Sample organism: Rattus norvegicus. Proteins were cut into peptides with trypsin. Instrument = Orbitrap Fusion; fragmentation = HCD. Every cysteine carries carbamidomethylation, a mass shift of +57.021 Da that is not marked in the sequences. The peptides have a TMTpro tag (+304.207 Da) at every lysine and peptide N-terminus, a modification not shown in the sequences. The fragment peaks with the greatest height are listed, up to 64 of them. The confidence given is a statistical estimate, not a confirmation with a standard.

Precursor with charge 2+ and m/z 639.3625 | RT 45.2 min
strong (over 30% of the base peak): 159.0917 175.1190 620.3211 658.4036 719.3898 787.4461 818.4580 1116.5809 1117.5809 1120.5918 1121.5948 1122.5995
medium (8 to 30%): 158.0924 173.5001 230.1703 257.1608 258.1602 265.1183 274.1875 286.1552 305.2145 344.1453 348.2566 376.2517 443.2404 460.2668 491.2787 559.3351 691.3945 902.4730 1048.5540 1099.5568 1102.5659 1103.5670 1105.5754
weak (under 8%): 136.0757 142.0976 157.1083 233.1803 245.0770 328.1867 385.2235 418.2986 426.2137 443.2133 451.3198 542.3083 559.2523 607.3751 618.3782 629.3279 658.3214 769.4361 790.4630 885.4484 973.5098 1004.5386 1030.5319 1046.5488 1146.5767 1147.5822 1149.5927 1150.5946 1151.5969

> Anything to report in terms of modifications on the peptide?
No, nothing to report.

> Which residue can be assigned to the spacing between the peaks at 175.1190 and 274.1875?
Spacing 99.0685 -> valine (V), residue mass 99.0684.

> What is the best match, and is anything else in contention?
{"ADEVVWVR": "99%"}

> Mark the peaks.
175.1190 [y1]; 787.4461 [y6]; 719.3898 [b4]; 818.4580 [b5]; 159.0917 [imm(W)]; 620.3211 [b3]; 658.4036 [y5]; 491.2787 [b2]; 443.2404 [y3-NH3]; 460.2668 [y3]; 258.1602 [int VW-CO]; 257.1608 [y2-NH3]; 286.1552 [int VW]; 274.1875 [y2]; 305.2145 [cleaved tag]; 902.4730 [y7]; 376.2517 [b1]; 559.3351 [y4]; 344.1453 [int DEV]; 158.0924 [y1-NH3]; 348.2566 [a1]; 691.3945 [a4]; 1004.5386 [b6]; 245.0770 [int DE]; 790.4630 [a5]; 328.1867 [int EVV]; 542.3083 [y4-NH3]; 885.4484 [y7-NH3]; 443.2133 [int DEVV]; 385.2235 [y6-H2O²⁺]; 157.1083 [y1-H2O]; 769.4361 [y6-H2O]

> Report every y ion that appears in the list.
y1, y2, y3, y4, y5, y6 and y7.

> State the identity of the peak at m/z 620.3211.
m/z 620.3211 is identified as b3, representing the first 3 residues (ADE), charge 1+.